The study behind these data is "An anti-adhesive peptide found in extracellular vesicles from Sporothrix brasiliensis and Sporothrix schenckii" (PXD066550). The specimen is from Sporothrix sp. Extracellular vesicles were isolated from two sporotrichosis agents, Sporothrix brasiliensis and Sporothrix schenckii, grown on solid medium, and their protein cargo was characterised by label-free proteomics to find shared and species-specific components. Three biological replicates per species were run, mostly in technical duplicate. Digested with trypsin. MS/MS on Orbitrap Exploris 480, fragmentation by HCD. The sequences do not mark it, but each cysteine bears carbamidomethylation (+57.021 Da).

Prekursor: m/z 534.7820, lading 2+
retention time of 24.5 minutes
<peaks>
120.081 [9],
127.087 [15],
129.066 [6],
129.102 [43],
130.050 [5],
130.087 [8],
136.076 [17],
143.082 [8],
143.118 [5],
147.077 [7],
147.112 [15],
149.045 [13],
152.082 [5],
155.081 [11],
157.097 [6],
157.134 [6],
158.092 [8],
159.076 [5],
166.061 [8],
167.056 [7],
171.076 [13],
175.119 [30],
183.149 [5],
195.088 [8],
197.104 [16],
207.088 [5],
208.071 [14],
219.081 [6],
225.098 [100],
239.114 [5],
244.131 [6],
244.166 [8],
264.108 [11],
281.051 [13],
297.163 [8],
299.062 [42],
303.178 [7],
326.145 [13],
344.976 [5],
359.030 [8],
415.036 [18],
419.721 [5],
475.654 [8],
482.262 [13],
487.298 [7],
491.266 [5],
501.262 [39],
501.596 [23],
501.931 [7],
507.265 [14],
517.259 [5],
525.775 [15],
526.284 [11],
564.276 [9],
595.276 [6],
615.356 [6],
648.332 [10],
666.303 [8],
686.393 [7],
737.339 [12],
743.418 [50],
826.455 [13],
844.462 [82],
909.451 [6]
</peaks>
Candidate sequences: {"SHTGAQAIAGR": "99%"}
Mods: none | Theoretical neutral mass: 1067.5472 Da | Precursor neutral mass: 1067.549 Da | Cleavage: one end was not made by the enzyme | Residues whose order the peaks leave open: A7-I8, A9-G10
Interpreted peaks:
mz,ion
225.098,b2
844.462,y9
743.418,y8
175.119,y1
197.104,a2
525.775,p-H2O 2+
482.262,y10-H2O 2+
826.455,y9-H2O
326.145,b3
158.092,y1-NH3
303.178,y3
487.298,y5
686.393,y7
615.356,y6
129.066,int(GA)
239.114,int(HT)
159.076,int(TG)
491.266,y10 2+
207.088,b2-H2O